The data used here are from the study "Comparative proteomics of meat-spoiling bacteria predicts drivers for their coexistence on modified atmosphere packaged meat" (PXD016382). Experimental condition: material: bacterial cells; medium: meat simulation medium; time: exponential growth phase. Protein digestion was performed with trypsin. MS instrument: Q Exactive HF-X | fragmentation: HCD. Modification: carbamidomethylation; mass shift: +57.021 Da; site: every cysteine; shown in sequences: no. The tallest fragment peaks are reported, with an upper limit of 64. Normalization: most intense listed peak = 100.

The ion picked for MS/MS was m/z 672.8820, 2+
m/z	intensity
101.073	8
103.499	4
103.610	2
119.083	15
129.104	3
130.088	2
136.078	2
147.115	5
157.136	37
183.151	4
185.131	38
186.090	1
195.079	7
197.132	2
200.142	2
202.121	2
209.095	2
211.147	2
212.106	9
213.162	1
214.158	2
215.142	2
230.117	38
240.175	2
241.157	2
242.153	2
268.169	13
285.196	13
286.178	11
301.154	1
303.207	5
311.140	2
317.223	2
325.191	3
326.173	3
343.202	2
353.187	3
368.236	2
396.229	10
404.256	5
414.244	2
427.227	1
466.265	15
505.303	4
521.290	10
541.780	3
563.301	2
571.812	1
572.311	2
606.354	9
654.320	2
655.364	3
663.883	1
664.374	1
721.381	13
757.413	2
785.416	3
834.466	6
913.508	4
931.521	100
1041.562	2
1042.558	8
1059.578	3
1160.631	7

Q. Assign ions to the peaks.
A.
147.115 → y1 +K
317.223 → y3 +GI
404.256 → y4 +S
505.303 → y5 +T
606.354 → y6 +T
721.381 → y7 +D
834.466 → y8 +I
931.521 → y9 +P
466.265 → y9 2+
1059.578 → y10 +Q
1160.631 → y11 +T
185.131 → b2 +AL
286.178 → b3 +T
414.244 → b4 +Q
129.104 → y1-H2O
130.088 → y1-NH3
913.508 → y9-H2O
1041.562 → y10-H2O
1042.558 → y10-NH3
521.290 → y10-H2O 2+
571.812 → y11-H2O 2+
572.311 → y11-NH3 2+
268.169 → b3-H2O
396.229 → b4-H2O
157.136 → a2
183.151 → internal PI-CO
197.132 → internal LT-H2O
202.121 → internal TQ-CO
211.147 → internal PI
212.106 → internal TQ-H2O
215.142 → internal LT
230.117 → internal TQ
325.191 → internal LTQ-H2O
326.173 → internal PID
343.202 → internal LTQ
427.227 → internal PIDT
101.073 → imm Q

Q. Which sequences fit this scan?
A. ALTQPIDTTSGIK - almost certain